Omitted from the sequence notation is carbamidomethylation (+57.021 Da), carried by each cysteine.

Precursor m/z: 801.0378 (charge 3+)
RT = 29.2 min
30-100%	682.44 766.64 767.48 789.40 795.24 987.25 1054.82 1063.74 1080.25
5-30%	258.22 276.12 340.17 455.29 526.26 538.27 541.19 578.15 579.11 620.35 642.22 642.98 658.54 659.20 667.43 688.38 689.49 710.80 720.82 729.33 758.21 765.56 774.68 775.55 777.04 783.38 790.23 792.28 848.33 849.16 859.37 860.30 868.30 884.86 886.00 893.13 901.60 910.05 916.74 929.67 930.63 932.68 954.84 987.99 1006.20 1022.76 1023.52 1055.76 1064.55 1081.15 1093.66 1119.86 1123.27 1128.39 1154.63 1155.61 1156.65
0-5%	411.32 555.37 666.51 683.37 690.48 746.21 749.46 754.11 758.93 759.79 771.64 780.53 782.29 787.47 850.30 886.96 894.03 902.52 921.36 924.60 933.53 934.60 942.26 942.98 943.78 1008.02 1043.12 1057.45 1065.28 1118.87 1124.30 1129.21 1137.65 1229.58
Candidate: ELDANYFQHKPYLDEFN[+0.9840]EK
Certainty: 0.98
Alternative assignments: none found
Elemental formula: C110H153N25O36; Theoretical neutral mass: 2400.0910 Da; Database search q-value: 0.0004; Observed mass: 2400.092 Da; Residues the ladder does not order: P11-L13, E18-K19
Peak assignments:
1063.74 b17++
795.24 precursor-H2O+++
1080.25 y17++
987.25 y15++
682.44 y16+++
620.35 y14+++
1022.76 y16++
848.33 y13++
1155.61 y9+
578.15 y9++
276.12 y2+
258.22 y2-H2O+
758.21 y18+++
868.30 b14++
1156.65 y9+ isotope
340.17 b3-H2O+
774.68 y12++
642.22 y10++
688.38 b6-H2O+
667.43 y5+
932.68 b15++
538.27 y4+
710.80 y11++
1006.20 b16++
526.26 b5-NH3+
782.29 y6+

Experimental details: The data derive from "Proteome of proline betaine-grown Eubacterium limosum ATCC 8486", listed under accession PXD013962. The sample comes from Eubacterium limosum. Experimental condition: strain: ATCC 8486; material: cells; medium: defined medium with 50 mM proline betaine; treatment: growth substrate proline betaine. The digesting enzyme was trypsin. These spectra were measured on Orbitrap Fusion. MS2 resolution: low (0.5 m/z tolerance).